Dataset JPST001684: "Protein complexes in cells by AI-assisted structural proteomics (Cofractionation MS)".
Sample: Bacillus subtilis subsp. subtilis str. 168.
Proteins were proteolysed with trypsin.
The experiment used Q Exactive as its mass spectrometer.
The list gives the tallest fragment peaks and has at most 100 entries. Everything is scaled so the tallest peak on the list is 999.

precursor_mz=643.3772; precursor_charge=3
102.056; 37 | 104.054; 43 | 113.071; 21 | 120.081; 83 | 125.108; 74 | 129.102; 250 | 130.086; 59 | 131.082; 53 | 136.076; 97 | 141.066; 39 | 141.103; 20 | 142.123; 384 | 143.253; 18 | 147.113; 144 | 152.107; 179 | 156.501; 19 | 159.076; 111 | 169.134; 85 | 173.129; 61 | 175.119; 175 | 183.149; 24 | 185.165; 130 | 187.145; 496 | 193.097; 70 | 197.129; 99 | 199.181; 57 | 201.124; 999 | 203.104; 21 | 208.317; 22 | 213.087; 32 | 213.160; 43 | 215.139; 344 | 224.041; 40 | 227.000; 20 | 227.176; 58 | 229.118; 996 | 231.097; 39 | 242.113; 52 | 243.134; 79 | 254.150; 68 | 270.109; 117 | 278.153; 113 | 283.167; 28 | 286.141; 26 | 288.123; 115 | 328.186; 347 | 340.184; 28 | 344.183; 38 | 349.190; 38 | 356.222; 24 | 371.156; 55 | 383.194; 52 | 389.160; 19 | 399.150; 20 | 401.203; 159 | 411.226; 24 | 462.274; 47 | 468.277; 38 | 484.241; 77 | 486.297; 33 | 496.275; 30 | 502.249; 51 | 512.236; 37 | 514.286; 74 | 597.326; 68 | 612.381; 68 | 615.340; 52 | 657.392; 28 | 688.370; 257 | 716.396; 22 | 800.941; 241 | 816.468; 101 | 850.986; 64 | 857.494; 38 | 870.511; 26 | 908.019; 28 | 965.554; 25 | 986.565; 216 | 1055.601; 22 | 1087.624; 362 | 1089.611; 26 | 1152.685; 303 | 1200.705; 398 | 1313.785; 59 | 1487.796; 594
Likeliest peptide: LTGTELIITGIKPELAMK (98%)
Error: +1.8 ppm
Matched intensity: 36%
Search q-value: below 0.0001
Source protein: Blue-light photoreceptor (pfyP, O34627)
Residues: 217-234
Observed mass: 1927.110 Da
Assignments: 102.056 E immonium | 104.054 M immonium | 129.102 y1-H2O | 130.086 y1-NH3 | 147.113 y1 | 187.145 a2 | 197.129 b2-H2O | 215.139 b2 | 254.150 b3-H2O | 278.153 y2 | 340.184 int. PEL | 344.183 int. TEL | 349.190 y3 | 401.203 int. GTEL | 411.226 int. PELA | 462.274 y4 | 484.241 b5-H2O | 502.249 b5 | 597.326 b6-H2O | 615.340 b6 | 657.392 y12++ | 688.370 y6 | 816.468 y7 | 857.494 y16++ | 908.019 y17++ | 986.565 y9 | 1087.624 y10 | 1200.705 y11 | 1313.785 y12